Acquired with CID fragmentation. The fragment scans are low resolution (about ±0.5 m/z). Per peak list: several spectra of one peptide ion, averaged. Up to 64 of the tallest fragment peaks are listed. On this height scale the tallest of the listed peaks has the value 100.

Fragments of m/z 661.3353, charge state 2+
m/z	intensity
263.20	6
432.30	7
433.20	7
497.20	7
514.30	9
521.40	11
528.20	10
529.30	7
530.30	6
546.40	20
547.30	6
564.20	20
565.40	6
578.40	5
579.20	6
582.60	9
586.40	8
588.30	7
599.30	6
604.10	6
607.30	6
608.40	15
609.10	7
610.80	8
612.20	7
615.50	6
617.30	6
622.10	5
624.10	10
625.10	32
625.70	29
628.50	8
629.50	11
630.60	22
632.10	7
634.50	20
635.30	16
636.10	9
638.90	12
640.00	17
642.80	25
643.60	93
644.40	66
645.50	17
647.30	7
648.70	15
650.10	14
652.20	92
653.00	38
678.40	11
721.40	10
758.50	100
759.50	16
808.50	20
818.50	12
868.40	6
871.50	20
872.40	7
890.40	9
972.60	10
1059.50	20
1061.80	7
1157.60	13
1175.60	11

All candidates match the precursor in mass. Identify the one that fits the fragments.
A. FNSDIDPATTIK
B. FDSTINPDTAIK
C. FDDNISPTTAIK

Answer: B
Matched ions (b and y): 4 for A, 14 for B and 8 for C.

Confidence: 99%
Peak assignments: y7 at 758.50, p-18^2 at 652.20, y6 at 644.40, y10 at 1059.50, b5 at 564.20, y8 at 871.50, b5-18 at 546.40, y6 isotope at 645.50, y7 isotope at 759.50, b11-18 or y11-17 at 1157.60, b11 at 1175.60, b6 at 678.40, y9 at 972.60, b8 at 890.40, y4 at 432.30, b2 at 263.20